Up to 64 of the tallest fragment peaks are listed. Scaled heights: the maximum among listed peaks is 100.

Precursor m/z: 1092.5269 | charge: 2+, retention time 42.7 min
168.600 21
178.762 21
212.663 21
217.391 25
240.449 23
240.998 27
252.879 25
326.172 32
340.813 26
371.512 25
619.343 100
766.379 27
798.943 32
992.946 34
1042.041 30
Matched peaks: 619.343 is y_5; 766.379 is y_6; 326.172 is int(PEV)
Possible sequences:
- VTLDQVNEQYEVM(ox)PEVFK, probability 60%

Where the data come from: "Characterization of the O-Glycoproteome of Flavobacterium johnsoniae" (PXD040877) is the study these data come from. Sample: Flavobacterium johnsoniae UW101. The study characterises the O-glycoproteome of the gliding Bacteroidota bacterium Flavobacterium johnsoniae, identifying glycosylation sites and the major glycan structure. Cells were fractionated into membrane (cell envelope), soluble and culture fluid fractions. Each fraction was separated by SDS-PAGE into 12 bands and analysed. The sample: strain: UW101; extract: SDS-PAGE gel bands, trypsin digest. Cleavage enzyme: trypsin. Data were collected on Orbitrap Fusion Lumos.